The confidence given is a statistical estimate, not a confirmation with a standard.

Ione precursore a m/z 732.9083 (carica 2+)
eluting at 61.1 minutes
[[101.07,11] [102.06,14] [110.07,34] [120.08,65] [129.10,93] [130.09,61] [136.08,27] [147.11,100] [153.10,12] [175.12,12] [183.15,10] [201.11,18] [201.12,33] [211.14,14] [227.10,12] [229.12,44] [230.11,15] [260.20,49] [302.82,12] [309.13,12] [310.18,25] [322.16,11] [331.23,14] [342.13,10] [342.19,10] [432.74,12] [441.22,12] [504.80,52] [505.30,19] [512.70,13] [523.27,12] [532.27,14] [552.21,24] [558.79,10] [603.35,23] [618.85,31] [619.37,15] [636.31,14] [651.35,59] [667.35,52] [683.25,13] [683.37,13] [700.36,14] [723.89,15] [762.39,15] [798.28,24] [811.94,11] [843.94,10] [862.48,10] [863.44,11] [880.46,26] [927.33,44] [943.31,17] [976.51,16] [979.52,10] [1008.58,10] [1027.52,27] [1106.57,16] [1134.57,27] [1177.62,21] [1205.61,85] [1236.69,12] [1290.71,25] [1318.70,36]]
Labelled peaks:
147.11  y_1
129.10  y_1-H2O
1205.61  b_11
130.09  y_1-NH3
504.80  y_9^2+
260.20  y_2
229.12  b_2
1318.70  b_12
201.12  a_2
618.85  y_11^2+
1134.57  b_10
136.08  imm(Y)
1290.71  a_12
1177.62  a_11
976.51  b_8
723.89  p-H2O^2+
230.11  internal SAA
532.27  b_9^2+
102.06  imm(E)
331.23  y_3
700.36  b_6
683.37  y_12^2+
523.27  b_9-H2O^2+
1236.69  y_11
558.79  b_10-H2O^2+
1008.58  y_9
Ranked matches: {"VELDSRYLSAALK": "99%"}
Mods: none
Molecular formula: C65H109N17O21
Calculated mass: 1463.7984 Da
Precursor mass error: +2.5 ppm
Intensity explained: 53%
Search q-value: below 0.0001
Protein's organism: Mus musculus

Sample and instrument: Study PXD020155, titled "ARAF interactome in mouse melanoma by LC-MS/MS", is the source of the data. The material is from Mus musculus. Conditions of this sample: strain: NRAS-mutated mouse melanoma cells; material: cultured melanoma cells; medium: HAM F-12 with 10% fetal bovine serum; extract: anti-ARAF immunoprecipitation, on-bead tryptic digest. Protein digestion was performed with trypsin. Instrument and fragmentation method: Q Exactive HF-X, HCD.